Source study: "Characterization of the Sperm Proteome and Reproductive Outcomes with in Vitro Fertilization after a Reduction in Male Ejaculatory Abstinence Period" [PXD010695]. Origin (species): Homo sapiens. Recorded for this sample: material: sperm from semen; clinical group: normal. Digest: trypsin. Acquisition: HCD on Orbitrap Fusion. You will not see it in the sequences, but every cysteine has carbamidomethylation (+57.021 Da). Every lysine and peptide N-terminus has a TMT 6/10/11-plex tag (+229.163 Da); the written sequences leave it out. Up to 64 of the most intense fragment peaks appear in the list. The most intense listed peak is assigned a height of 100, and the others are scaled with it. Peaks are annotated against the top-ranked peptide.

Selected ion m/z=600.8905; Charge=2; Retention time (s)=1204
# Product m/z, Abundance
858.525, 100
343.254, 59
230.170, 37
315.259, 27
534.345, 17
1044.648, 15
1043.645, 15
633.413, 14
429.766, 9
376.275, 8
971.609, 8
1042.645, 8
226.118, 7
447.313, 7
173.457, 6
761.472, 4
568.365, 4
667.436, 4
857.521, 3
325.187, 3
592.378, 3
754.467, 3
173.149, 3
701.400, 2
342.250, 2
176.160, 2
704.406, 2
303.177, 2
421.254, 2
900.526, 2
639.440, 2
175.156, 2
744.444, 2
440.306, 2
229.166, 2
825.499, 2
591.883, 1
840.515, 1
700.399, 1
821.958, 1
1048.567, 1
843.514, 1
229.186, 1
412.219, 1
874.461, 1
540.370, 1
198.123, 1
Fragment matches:
y1: 376.275
y2: 447.313
y3: 534.345
y4: 633.413
y5: 761.472
y6: 858.525
y6 2+: 429.766
b1: 343.254
b2: 440.306
b3: 568.365
b4: 667.436
b5: 754.467
b6: 825.499
y5-NH3: 744.444
y6-H2O: 840.515
y6-NH3 2+: 421.254
a1: 315.259
a3: 540.370
a4: 639.440
precursor-H2O 2+: 591.883
precursor-NH3 2+: 592.378
internal-PQ-CO: 198.123
internal-PQ: 226.118
internal-PQV: 325.187
internal-PQVS: 412.219
whole tag: 230.170
Interpretation: LPQVSAK
Confidence in the match: 0.99
PTMs: only the fixed ones | Monoisotopic mass: 1199.7644 Da | Precursor error: +1.7 ppm | Bond coverage: 6 of 6 | Protein: A-kinase anchor protein 4 (AKAP4, Q5JQC9) | Species: Homo sapiens | Neutral mass: 1199.766 Da | Residues whose order the peaks leave open: none